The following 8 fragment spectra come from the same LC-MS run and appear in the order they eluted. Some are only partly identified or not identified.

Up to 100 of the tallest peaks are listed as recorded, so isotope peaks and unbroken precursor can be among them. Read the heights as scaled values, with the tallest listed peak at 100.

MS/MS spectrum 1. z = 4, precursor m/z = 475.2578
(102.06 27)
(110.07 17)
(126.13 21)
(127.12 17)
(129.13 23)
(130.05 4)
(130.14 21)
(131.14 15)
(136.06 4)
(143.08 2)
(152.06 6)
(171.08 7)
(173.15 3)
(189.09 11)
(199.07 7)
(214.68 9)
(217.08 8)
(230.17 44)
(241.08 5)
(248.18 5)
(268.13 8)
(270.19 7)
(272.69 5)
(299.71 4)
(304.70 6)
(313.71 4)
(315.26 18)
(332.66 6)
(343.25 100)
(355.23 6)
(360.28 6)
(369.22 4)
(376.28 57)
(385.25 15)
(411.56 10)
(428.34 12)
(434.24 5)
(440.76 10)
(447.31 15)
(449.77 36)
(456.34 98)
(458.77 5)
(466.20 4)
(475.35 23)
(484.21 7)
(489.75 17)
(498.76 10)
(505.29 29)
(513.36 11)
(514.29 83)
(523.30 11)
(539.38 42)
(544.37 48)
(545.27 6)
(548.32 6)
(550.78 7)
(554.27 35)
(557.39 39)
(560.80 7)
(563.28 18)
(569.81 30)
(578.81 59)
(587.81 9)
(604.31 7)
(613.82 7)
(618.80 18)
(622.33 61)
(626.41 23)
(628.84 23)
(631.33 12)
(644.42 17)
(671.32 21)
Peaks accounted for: 376.28 y1 +K(tmt), 447.31 y2 +A, 544.37 y3 +P, 272.69 y3²⁺, 434.24 y5²⁺ +RS(ph), 498.76 y6²⁺ +E, 563.28 y7²⁺ +E, 671.32 y9²⁺ +SE, 343.25 b1 +(tmt)-L, 456.34 b2 +I, 557.39 b3 +T, 644.42 b4 +S, 385.25 y5-H3PO4²⁺, 449.77 y6-H3PO4²⁺, 489.75 y6-H2O²⁺, 514.29 y7-H3PO4²⁺, 554.27 y7-H2O²⁺, 578.81 y8-H3PO4²⁺, 618.80 y8-H2O²⁺, 622.33 y9-H3PO4²⁺, 539.38 b3-H2O, 626.41 b4-H2O, 628.84 b9-H3PO4²⁺, 315.26 a1, 428.34 a2, 171.08 internal TS-H2O, 189.09 internal TS, 199.07 internal SE-H2O, 217.08 internal SE, 102.06 Imm-E, 230.17 intact tag, 126.13 reporter ion, 127.12 reporter ion, 129.13 reporter ion, 130.14 reporter ion, 131.14 reporter ion
Suggested sequence: (tmt)-LITSEEERS(ph)PAK(tmt) 99%
Mods: a TMT 6/10/11-plex tag on the N-terminus, phosphorylation on S9 and a TMT 6/10/11-plex tag on K12
Share of listed intensity explained: 78%
Protein's organism: Homo sapiens
Order not fixed by the main ion series: R8-S9

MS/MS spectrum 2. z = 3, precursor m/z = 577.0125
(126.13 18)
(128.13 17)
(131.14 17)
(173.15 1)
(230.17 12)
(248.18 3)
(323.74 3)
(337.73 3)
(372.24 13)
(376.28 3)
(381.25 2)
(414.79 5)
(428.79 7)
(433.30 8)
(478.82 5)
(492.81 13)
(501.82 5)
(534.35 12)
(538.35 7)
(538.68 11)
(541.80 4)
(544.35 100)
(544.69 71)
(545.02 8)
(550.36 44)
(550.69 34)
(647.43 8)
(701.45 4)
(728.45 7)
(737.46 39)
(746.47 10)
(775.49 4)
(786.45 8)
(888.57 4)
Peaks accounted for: 376.28 y1 +K(tmt), 433.30 y2 +G, 534.35 y3 +T, 647.43 y4 +L, 775.49 y5 +Q, 888.57 y6 +L, 337.73 b2²⁺ +(tmt)-SK(tmt), 541.80 b5²⁺ +S(ph)LQ, 372.24 b3-H3PO4²⁺, 428.79 b4-H3PO4²⁺, 492.81 b5-H3PO4²⁺, 544.35 parent-H3PO4³⁺, 230.17 intact tag, 126.13 reporter ion, 128.13 reporter ion, 131.14 reporter ion, 544.69 parent-H3PO4³⁺ isotope, 545.02 parent-H3PO4³⁺ 2nd isotope
Suggested sequence: (tmt)-SK(tmt)S(ph)LQLTGK(tmt) 85% / (tmt)-S(ph)K(tmt)SLQLTGK(tmt) 15%
Mods: a TMT 6/10/11-plex tag on the N-terminus, a TMT 6/10/11-plex tag on K2, phosphorylation on S3 and a TMT 6/10/11-plex tag on K9
Share of listed intensity explained: 63%
Protein's organism: Homo sapiens
Order not fixed by the main ion series: S1-K2

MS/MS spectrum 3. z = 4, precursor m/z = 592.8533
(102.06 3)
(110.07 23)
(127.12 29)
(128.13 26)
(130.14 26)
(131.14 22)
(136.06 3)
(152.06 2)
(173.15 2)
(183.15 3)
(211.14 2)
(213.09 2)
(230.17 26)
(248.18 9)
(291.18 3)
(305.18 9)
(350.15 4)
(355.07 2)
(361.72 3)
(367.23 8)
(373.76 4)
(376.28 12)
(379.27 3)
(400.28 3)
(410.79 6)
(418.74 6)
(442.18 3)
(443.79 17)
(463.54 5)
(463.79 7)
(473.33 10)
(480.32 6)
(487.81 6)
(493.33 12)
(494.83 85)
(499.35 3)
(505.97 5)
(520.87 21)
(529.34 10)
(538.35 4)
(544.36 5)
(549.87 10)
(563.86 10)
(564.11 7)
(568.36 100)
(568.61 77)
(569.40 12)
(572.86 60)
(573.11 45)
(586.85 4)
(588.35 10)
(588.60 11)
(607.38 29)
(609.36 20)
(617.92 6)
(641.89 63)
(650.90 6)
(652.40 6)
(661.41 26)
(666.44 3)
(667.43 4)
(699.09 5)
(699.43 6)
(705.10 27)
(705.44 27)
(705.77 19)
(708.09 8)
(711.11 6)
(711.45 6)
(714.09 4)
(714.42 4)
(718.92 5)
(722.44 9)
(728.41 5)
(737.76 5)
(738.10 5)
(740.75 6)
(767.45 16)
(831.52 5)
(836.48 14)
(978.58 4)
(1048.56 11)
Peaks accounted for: 376.28 y1 +K(tmt), 410.79 y3²⁺ +SK(tmt), 494.83 y5²⁺ +PA, 379.27 b3²⁺ +(tmt)-GK(tmt)I, 443.79 b4²⁺ +E, 493.33 b5²⁺ +V, 549.87 b6²⁺ +L, 607.38 b7²⁺ +D, 529.34 y6-H3PO4²⁺, 586.85 y7-H3PO4²⁺, 641.89 b8-H3PO4²⁺, 568.36 parent-H3PO4⁴⁺, 588.35 parent-H2O⁴⁺, 588.60 parent-NH3⁴⁺, 102.06 Imm-E, 230.17 intact tag, 127.12 reporter ion, 128.13 reporter ion, 130.14 reporter ion, 131.14 reporter ion, 568.61 parent-H3PO4⁴⁺ isotope
Suggested sequence: (tmt)-GK(tmt)IEVLDS(ph)PASK(tmt)K(tmt) 99%
Mods: a TMT 6/10/11-plex tag on the N-terminus, a TMT 6/10/11-plex tag on K2, phosphorylation on S8, a TMT 6/10/11-plex tag on K12 and a TMT 6/10/11-plex tag on K13
Share of listed intensity explained: 51%
Protein's organism: Homo sapiens
Order not fixed by the main ion series: G1-I3, P9-A10, S11-K12

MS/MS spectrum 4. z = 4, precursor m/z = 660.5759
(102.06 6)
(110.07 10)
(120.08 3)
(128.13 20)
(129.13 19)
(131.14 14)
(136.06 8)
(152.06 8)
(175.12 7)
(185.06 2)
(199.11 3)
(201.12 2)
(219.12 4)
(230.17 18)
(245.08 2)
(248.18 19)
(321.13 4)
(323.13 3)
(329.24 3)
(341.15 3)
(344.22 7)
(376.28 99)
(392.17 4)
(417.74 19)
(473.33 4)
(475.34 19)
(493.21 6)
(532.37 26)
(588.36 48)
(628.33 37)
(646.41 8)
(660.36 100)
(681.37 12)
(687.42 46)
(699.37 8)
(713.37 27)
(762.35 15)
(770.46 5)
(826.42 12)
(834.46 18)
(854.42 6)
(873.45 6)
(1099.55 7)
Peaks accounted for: 376.28 y1 +K(tmt), 475.34 y2 +V, 532.37 y3 +G, 646.41 y4 +N, 588.36 b4, 687.42 b5 +V, 834.46 b6 +M(ox), 762.35 b12²⁺, 873.45 y6-NH3, 1099.55 y8-NH3, 854.42 y14-H3PO4²⁺, 770.46 b6-CH4SO, 713.37 b12-H3PO4²⁺, 826.42 b14-H3PO4²⁺, 201.12 internal VT, 245.08 internal ED, 323.13 internal NPE-H2O, 341.15 internal NPE, 102.06 Imm-E, 110.07 Imm-H, 230.17 intact tag, 128.13 reporter ion, 129.13 reporter ion, 131.14 reporter ion
Suggested sequence: (tmt)-STIGVM(ox)VTAS(ph)HNPEEDNGVK(tmt) 60% / (tmt)-STIGVM(ox)VT(ph)ASHNPEEDNGVK(tmt) 30%
Protein's organism: Homo sapiens

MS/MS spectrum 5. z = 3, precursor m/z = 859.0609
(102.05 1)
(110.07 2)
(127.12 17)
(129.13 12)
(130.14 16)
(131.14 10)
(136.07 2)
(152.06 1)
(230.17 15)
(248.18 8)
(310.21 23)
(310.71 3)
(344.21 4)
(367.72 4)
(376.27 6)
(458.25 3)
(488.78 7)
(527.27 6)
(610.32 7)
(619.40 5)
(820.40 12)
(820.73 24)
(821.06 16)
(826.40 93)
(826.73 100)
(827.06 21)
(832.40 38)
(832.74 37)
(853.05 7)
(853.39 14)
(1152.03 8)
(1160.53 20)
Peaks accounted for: 376.27 y1 +K(tmt), 619.40 y3 +SR, 310.21 y3²⁺, 367.72 y4²⁺ +D, 488.78 y6²⁺ +LE, 610.32 y8²⁺ +NE, 344.21 b1 +(tmt)-N, 458.25 b2 +N, 527.27 b3-H3PO4, 826.40 parent-H3PO4³⁺, 853.05 parent-H2O³⁺, 853.39 parent-NH3³⁺, 102.05 Imm-E, 230.17 intact tag, 127.12 reporter ion, 129.13 reporter ion, 130.14 reporter ion, 131.14 reporter ion, 310.71 y3²⁺ isotope, 826.73 parent-H3PO4³⁺ isotope, 827.06 parent-H3PO4³⁺ 2nd isotope
Suggested sequence: (tmt)-NNS(ph)NTC(cam)NIENELEDSRK(tmt) 90% / (tmt)-NNSNT(ph)C(cam)NIENELEDSRK(tmt) 10%
Mods: a TMT 6/10/11-plex tag on the N-terminus, phosphorylation on S3, carbamidomethylation on C6 and a TMT 6/10/11-plex tag on K17
Share of listed intensity explained: 69%
Protein's organism: Homo sapiens
Order not fixed by the main ion series: S3-E9, N10-E11, L12-E13, S15-R16

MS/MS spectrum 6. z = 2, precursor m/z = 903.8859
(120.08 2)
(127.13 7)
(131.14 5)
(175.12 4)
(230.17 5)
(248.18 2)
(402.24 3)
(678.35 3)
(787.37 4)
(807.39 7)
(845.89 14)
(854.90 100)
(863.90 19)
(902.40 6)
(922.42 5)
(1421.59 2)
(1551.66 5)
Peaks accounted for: 402.24 y3 +NLR, 678.35 y5 +FE, 807.39 y6 +E, 922.42 y7 +D, 787.37 b7-H3PO4, 1421.59 b12-H3PO4, 854.90 parent-H3PO4²⁺, 120.08 Imm-F, 127.13 reporter ion, 131.14 reporter ion
Suggested sequence: (tmt)-GSGTAS(ph)DDEFENLR 40% / (tmt)-GS(ph)GTASDDEFENLR 30% / (tmt)-GSGT(ph)ASDDEFENLR 20%
Protein's organism: Homo sapiens

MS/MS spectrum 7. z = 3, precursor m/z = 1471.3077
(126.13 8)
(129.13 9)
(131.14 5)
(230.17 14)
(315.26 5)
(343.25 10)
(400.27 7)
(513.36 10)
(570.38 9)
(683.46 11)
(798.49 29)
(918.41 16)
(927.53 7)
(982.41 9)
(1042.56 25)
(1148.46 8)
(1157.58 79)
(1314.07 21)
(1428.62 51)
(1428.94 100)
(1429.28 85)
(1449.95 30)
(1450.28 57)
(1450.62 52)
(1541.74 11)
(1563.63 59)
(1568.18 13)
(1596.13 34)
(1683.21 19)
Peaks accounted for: 982.41 y8, 343.25 b1 +(tmt)-L, 400.27 b2 +G, 513.36 b3 +L, 570.38 b4 +G, 683.46 b5 +I, 798.49 b6 +D, 927.53 b7 +E, 1042.56 b8 +D, 1157.58 b9 +D, 1541.74 b13, 918.41 y8-CH4SO, 1148.46 y10-CH4SO, 315.26 a1, 230.17 intact tag, 126.13 reporter ion, 129.13 reporter ion, 131.14 reporter ion
Suggested sequence: (tmt)-LGLGIDEDDPTADDTSAAVTEEM(ox)PPLEGDDDTSRM(ox)EEVD 90%
Mods: a TMT 6/10/11-plex tag on the N-terminus, oxidation on M23 and oxidation on M35
Share of listed intensity explained: 34%
Protein's organism: Homo sapiens
Order not fixed by the main ion series: P10-D13, D14-D31, T32-D39

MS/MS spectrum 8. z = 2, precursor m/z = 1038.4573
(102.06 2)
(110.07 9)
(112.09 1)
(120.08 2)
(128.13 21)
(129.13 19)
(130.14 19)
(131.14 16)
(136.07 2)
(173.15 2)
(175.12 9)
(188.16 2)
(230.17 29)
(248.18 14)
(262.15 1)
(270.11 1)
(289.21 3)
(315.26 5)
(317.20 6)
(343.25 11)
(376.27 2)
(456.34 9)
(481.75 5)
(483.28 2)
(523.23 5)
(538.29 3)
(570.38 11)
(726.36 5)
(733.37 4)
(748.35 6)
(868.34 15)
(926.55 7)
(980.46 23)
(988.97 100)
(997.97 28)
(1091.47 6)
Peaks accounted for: 175.12 y1 +R, 262.15 y2 +S, 523.23 y4 +C(cam)T, 868.34 y7 +SEE, 343.25 b1 +(tmt)-L, 456.34 b2 +L, 570.38 b3 +N, 926.55 b6 +LQD, 315.26 a1, 102.06 Imm-E, 112.09 Imm-R-NH3, 230.17 intact tag, 128.13 reporter ion, 129.13 reporter ion, 130.14 reporter ion, 131.14 reporter ion
Suggested sequence: (tmt)-LLNLQDS(ph)DSEEC(cam)TSR 98%
Mods: a TMT 6/10/11-plex tag on the N-terminus, phosphorylation on S7 and carbamidomethylation on C12
Share of listed intensity explained: 45%
Protein's organism: Homo sapiens
Order not fixed by the main ion series: L4-D6, S7-D8, S9-E11, C12-T13

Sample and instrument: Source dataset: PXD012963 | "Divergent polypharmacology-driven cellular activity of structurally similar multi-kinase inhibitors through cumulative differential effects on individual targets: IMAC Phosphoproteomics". The sample was taken from Homo sapiens. Recorded for this sample: strain: NCI-H1155; material: cells; health: lung cancer cell line; dose: 1 µM; time: 3 h; extract: IMAC phosphopeptide enrichment; tmt channels: DMSO vehicle, foretinib, cabozantinib (duplicates each). Peptides were generated by digestion with trypsin. Measured on Q Exactive.